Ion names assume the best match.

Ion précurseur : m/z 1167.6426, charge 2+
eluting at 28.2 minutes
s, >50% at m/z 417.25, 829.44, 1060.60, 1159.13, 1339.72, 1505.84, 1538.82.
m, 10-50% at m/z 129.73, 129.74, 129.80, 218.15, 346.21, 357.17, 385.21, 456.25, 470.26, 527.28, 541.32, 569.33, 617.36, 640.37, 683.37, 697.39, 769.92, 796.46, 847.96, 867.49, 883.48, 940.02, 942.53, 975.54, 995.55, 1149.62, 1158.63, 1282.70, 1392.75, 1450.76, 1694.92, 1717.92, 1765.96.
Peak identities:
y2+: 218.15
y3+: 346.21
b4+: 385.21
y4+: 417.25
b5+: 456.25
b6+: 569.33
y6+: 617.36
b7+: 640.37
b8+: 697.39
y15++: 769.92
b9+: 796.46
y8+: 829.44
y17++: 847.96
b10+: 867.49
y18++: 883.48
y19++: 940.02
y9+: 942.53
y20++: 975.54
b11+: 995.55
y22++: 1060.60
b13+: 1149.62
precursor-H2O++: 1158.63
precursor-NH3++: 1159.13
y12+: 1282.70
y13+: 1339.72
b15+: 1392.75
y14-NH3+: 1450.76
b16+: 1505.84
y15+: 1538.82
y17+: 1694.92
b18+: 1717.92
y18+: 1765.96
Interpretation: VDGIAIAGVAQGPKDIPDTVAQAK
Confidence: 99%
Other candidates: none
Calculated mass: 2333.2591 Da
Mass error: +5.0 ppm
Intensity explained: 85%
Bond coverage: 17 of 23
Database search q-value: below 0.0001
Taxon: Methanococcus maripaludis
Order not shown by the fragments: V1-D2, G3-I4, K14-D15, P17-D18, T19-V20, A23-K24

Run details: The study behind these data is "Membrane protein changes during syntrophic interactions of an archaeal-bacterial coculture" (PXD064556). Species in the dataset: Nitratidesulfovibrio vulgaris str. Hildenborough and Methanococcus maripaludis S2. Cleaved with trypsin. Fragmentation was carried out by HCD, with Orbitrap Exploris 480 as the instrument.